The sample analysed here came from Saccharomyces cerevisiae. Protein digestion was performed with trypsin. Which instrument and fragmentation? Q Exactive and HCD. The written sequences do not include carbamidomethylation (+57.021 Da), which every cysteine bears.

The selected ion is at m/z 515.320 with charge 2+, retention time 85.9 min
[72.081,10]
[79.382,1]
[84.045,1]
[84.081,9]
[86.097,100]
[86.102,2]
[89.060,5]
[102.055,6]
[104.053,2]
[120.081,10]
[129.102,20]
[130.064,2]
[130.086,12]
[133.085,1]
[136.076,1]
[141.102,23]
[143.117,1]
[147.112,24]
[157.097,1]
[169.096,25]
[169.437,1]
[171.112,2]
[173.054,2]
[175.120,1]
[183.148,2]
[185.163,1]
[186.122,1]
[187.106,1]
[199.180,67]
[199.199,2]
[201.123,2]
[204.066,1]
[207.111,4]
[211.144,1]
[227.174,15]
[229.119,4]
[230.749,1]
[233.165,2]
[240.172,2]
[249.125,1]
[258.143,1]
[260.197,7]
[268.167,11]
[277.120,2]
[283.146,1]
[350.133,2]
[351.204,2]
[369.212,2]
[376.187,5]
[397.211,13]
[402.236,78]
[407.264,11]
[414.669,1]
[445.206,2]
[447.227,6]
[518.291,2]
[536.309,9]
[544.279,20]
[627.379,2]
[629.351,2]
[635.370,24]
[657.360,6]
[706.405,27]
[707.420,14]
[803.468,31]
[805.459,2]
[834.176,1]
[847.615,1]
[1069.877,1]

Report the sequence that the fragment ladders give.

The neutral mass calculated from the precursor m/z 515.320 and charge 2+ is 1028.625 Da.

y-ion series, C-terminus onward, starting at 19.018 (water plus a proton):
y1 147.112: +128.094 = K
y2 260.197: +113.085 = L/I
y3 407.264: +147.067 = F
y4 536.309: +129.045 = E
y5 635.370: +99.061 = V
y6 706.405: +71.035 = A
y7 803.468: +97.063 = P
Spacing between the final y ion and MH+: 226.16 = a mass that would fit L/I + L/I

The steps fix <226.16>PAVEFLK, where a mass stands for residues that they leave open. Any L could be I.

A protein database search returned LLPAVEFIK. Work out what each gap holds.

LL accounts for the 226.16 gap (calc. 226.168).
The peptide's calculated mass is 1028.627 Da.

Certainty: 0.99
Identified fragments: {"y1": 147.112, "y2": 260.197, "y3": 407.264, "y4": 536.309, "y5": 635.370, "y6": 706.405, "y7": 803.468, "y7^2": 402.236, "b2": 227.174, "y1-H2O": 129.102, "y1-NH3": 130.086, "y4-H2O": 518.291, "a2": 199.180, "PA-CO internal": 141.102, "AV-CO internal": 143.117, "PA internal": 169.096, "AV internal": 171.112, "LP-CO internal": 183.148, "VE-CO internal": 201.123, "LP internal": 211.144, "VE internal": 229.119, "EF-CO internal": 249.125, "PAV internal": 268.167, "EF internal": 277.120, "VEF internal": 376.187, "PAVEF internal": 544.279, "PAVEFI internal": 657.360, "immonium V": 72.081, "immonium E-H2O": 84.045, "immonium K-NH3": 84.081, "immonium L/I": 86.097, "immonium E": 102.055, "immonium F": 120.081}